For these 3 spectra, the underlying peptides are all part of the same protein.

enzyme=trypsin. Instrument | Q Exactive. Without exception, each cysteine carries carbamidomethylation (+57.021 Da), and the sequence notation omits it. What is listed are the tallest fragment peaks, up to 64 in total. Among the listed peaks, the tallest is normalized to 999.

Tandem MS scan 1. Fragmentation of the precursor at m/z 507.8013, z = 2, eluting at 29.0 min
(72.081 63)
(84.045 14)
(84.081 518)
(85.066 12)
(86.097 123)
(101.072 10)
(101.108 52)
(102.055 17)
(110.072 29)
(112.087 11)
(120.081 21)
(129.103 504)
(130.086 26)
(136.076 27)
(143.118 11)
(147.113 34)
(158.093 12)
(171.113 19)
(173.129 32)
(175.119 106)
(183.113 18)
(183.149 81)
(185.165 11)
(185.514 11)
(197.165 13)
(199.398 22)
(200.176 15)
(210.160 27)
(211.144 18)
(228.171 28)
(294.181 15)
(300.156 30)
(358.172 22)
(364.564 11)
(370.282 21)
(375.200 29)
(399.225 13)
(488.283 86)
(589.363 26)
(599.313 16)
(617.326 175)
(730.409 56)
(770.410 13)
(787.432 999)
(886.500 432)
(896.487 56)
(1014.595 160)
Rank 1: KVGIEIAER
Confidence: 0.99
Annotated peaks:
787.432 → y7
84.081 → imm(K-NH3)
886.500 → y8
617.326 → y5
1014.595 → parent
86.097 → imm(L/I)
175.119 → y1
488.283 → y4
72.081 → imm(V)
730.409 → y6
101.108 → a1
300.156 → int. GIE
375.200 → y3
228.171 → b2
210.160 → b2-H2O
358.172 → y3-NH3
171.113 → int. GI
211.144 → b2-NH3
102.055 → imm(E)
599.313 → y5-H2O
200.176 → a2
84.045 → imm(E-H2O)
399.225 → int. VGIE
770.410 → y7-NH3
158.093 → y1-NH3
143.118 → int. GI-CO
112.087 → imm(R-NH3)

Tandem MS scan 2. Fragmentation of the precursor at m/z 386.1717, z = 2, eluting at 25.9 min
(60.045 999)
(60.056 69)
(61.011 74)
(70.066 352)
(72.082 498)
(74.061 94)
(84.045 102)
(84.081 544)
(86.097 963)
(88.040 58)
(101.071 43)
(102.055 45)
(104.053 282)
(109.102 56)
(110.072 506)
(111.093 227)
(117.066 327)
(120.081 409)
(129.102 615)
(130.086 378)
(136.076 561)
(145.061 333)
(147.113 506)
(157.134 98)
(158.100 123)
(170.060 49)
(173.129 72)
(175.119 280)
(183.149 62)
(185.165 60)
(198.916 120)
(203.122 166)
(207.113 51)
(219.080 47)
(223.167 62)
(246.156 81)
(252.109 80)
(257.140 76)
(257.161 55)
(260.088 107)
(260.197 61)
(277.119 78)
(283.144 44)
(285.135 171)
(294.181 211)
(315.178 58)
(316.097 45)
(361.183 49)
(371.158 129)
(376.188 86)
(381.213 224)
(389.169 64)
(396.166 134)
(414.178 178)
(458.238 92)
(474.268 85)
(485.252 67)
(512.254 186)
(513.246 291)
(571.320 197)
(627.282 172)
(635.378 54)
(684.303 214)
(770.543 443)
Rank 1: SGDMSFK
Confidence: 0.99
Annotated peaks:
60.045 → a1
129.102 → y1-H2O
84.081 → imm(K-NH3)
147.113 → y1
120.081 → imm(F)
130.086 → y1-NH3
145.061 → b2
117.066 → a2
104.053 → imm(M)
381.213 → y3
684.303 → y6
294.181 → y2
512.254 → y4
627.282 → y5
260.088 → b3
88.040 → imm(D)

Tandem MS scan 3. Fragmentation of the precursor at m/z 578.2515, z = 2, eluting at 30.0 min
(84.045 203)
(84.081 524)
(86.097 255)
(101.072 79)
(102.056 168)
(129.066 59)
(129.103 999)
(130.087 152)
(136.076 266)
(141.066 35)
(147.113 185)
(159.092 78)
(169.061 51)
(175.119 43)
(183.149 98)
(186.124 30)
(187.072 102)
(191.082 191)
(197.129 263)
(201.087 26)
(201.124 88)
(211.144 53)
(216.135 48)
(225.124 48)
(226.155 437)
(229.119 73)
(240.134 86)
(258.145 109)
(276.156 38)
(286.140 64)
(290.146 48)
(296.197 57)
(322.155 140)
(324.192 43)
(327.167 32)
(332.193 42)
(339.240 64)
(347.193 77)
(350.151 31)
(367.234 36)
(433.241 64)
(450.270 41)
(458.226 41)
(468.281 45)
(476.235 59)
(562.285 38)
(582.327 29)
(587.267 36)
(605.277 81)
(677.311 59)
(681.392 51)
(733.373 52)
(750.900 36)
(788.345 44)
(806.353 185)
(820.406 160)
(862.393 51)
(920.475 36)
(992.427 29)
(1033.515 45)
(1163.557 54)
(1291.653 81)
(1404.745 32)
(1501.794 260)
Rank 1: YWEDETGQK
Confidence: 0.99
Annotated peaks:
129.103 → y1-H2O
84.081 → imm(K-NH3)
136.076 → imm(Y)
84.045 → imm(E-H2O)
806.353 → y7
147.113 → y1
102.056 → imm(E)
130.087 → y1-NH3
322.155 → a2
258.145 → y2-NH3
101.072 → imm(Q)
159.092 → imm(W)
433.241 → y4
677.311 → y6
788.345 → y7-H2O
332.193 → y3
562.285 → y5
350.151 → b2
992.427 → y8

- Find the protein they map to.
  Restriction endonuclease subunit M (FUT82_14570, A0AAE6IVJ0, Treponema phagedenis).

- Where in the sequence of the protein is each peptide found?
  SGDMSFK (191-197), YWEDETGQK (209-217), KVGIEIAER (319-327).

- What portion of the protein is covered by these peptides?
  Coverage: 25 of 392 residues, 6%.